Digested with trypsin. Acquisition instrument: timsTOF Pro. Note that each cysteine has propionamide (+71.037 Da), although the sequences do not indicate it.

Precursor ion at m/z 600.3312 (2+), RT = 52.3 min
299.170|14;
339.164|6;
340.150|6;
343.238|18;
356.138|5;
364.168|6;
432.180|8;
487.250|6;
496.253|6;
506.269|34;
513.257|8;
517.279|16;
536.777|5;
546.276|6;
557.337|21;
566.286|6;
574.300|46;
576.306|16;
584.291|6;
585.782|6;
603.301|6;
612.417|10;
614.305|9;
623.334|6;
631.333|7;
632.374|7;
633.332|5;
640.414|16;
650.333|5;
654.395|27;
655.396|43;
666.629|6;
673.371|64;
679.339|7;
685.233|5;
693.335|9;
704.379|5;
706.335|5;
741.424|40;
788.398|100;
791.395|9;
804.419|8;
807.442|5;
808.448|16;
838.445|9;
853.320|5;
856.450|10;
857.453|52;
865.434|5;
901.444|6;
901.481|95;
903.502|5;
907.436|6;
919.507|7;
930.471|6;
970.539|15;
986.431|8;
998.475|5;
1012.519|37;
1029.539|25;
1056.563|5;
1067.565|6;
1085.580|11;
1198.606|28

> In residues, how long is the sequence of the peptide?
Length: 11 residues.

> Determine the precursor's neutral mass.
Evaluating 2 × (m/z − 1.00728) gives 1198.648 Da.

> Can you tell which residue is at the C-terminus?
Lysine, symbol K.

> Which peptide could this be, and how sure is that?
1) GLQIDVGCPVK (99%)

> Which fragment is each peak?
[(299.17, "b3"), (343.24, "y3"), (506.27, "y9-H2O^2"), (517.28, "y4"), (574.30, "y5"), (673.37, "y6"), (788.40, "y7"), (901.48, "y8"), (1012.52, "y9-NH3"), (1029.54, "y9")]